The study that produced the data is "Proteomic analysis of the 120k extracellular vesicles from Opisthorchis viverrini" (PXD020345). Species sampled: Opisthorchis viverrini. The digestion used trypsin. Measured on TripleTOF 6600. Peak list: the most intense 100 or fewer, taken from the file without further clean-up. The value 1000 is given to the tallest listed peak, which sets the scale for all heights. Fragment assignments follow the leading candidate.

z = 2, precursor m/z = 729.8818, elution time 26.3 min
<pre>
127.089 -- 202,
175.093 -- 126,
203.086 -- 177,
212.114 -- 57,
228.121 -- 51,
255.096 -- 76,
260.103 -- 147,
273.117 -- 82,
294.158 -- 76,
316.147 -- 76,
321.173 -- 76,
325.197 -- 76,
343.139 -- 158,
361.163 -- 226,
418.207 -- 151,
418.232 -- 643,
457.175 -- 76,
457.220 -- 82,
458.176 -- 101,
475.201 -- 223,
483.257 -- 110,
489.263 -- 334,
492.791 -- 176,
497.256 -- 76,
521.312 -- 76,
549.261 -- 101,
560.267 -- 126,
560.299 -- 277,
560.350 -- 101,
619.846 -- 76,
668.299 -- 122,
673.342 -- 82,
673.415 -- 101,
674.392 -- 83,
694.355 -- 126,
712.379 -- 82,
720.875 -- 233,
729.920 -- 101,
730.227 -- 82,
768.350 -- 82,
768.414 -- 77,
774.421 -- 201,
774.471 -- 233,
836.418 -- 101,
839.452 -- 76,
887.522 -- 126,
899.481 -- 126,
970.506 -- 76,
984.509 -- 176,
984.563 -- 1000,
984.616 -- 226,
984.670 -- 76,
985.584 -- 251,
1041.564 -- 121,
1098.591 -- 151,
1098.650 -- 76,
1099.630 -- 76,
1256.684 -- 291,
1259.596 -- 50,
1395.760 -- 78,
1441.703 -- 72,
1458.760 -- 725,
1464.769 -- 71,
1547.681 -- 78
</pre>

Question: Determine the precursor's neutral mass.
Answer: Applying (m/z − 1.00728) × 2 yields 1457.749 Da.

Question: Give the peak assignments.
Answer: y3 +SSK 321.173; y4 +P 418.232; y5 +A 489.263; y6 +A 560.299; y8 +TL 774.421; y9 +I 887.522; y10 +P 984.563; y10²⁺ 492.791; y13 +GTN 1256.684; y14²⁺ +M 694.355; b2 +AM 203.086; b3 +G 260.103; b5 +TN 475.201; b9 899.481; b10 +A 970.506; y13-H2O²⁺ 619.846; b4-H2O 343.139; b5-NH3 458.176; b7-NH3 668.299; a2 175.093; p-H2O²⁺ 720.875; p 1458.760; int GTN 273.117

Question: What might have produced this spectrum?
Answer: AMGTNPITLAAPSSK
Match confidence: 99%

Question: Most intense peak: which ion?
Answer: The identity of the m/z 984.563 peak is y10: the last 10 residues (PITLAAPSSK), charge 1+.

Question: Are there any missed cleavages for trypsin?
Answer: Missed cleavages: none.

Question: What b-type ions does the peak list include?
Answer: b2, b3, b5, b9 and b10.